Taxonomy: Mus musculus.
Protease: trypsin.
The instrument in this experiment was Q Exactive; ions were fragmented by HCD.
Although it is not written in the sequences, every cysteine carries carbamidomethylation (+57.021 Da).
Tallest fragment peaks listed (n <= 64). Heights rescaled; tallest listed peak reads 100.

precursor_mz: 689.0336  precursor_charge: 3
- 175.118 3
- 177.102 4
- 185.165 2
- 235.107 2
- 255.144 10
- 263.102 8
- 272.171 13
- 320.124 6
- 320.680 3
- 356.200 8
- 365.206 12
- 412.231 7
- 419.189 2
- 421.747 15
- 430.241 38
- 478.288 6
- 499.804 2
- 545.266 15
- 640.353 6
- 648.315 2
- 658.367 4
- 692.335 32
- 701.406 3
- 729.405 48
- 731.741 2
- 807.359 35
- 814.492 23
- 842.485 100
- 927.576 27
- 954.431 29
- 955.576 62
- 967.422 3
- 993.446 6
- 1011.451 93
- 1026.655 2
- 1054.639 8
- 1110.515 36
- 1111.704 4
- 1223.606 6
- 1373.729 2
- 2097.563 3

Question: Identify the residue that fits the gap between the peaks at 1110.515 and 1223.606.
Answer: The residue mass of leucine or isoleucine (L/I) is 113.084, which matches the gap of 113.091.

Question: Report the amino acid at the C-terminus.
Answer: Arginine, written R.

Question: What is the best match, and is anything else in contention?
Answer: RPFGISALIVGFDFDGTPR
Confidence: 0.99
Other candidates: none in contention

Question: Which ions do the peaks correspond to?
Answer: {"y1": 175.118, "internal FD-CO": 235.107, "y2-NH3": 255.144, "internal FD": 263.102, "y2": 272.171, "internal GFD": 320.124, "b6-H2O(2+)": 320.680, "b7(2+)": 365.206, "y4-H2O": 412.231, "internal VGFD": 419.189, "b8(2+)": 421.747, "y4": 430.241, "b9(2+)": 478.288, "y5": 545.266, "b6-H2O": 640.353, "b6": 658.367, "y6": 692.335, "a7": 701.406, "b7": 729.405, "y7": 807.359, "a8": 814.492, "b8": 842.485, "a9": 927.576, "y8": 954.431, "b9": 955.576, "y9-H2O": 993.446, "y9": 1011.451, "b10": 1054.639, "y10": 1110.515, "y11": 1223.606}

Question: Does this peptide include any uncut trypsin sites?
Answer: No.

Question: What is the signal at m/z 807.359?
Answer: m/z 807.359 corresponds to y7, i.e. the last 7 residues (DFDGTPR), charge 1+.

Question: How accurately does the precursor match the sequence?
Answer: We calculate m/z 689.0337, so the error is -0.1 ppm.

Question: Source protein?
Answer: Proteasome subunit alpha type-7 (Psma7, Q9Z2U0), residues 125 to 143.